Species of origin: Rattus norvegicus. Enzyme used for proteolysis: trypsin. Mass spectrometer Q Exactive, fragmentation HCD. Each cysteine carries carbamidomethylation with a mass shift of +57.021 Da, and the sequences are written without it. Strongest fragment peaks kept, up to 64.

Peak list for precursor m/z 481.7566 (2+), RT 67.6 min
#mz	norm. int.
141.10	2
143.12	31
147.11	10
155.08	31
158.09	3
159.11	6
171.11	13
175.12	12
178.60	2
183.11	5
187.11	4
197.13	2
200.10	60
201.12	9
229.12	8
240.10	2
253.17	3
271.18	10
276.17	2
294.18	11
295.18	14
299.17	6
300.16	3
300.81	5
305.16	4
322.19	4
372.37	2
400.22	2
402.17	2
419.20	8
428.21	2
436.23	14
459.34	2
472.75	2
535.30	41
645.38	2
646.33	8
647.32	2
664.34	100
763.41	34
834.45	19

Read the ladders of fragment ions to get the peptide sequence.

The neutral mass of the precursor (m/z 481.7566, 2+) is 961.499 Da.

Reading the y ions from the C-terminus, with water plus a proton (19.018) as the start:
y1 175.12: +156.10 = R
y2 322.19: +147.07 = F
y3 436.23: +114.04 = N
y4 535.30: +99.07 = V
y5 664.34: +129.04 = E
y6 763.41: +99.07 = V
y7 834.45: +71.04 = A
MH+ - last y ion: 128.06 = a gap that fits Q, or A + G (order open)

b ions read from the N-terminal end; the starting point is a proton (1.007):
b(n) 200.10: +199.09 = a gap that fits A + Q (order open)
b(n) 299.17: +99.07 = V
b(n) 428.21: +129.04 = E

Together the steps give [128.06]AVEVNFR, with each open stretch written as its mass.

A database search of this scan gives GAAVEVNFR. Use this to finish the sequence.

GA weighs 128.059, for the gap of 128.06.
Total: 961.498 Da calculated, 961.499 Da from the precursor.

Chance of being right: 99%
Identified fragments:
| m/z | ion |
|---|---|
| 664.34 | y5 |
| 200.10 | b3 |
| 535.30 | y4 |
| 763.41 | y6 |
| 143.12 | int(AV-28) |
| 834.45 | y7 |
| 436.23 | y3 |
| 171.11 | int(AV) |
| 175.12 | y1 |
| 271.18 | a4 |
| 201.12 | int(VE-28) |
| 229.12 | int(VE) |
| 419.20 | y3-17 |
| 646.33 | y5-18 |
| 299.17 | b4 |
| 305.16 | y2-17 |
| 322.19 | y2 |
| 158.09 | y1-17 |
| 300.16 | int(AVE) |
| 647.32 | y5-17 |
| 400.22 | a5 |
| 428.21 | b5 |
| 472.75 | precursor-18(2+) |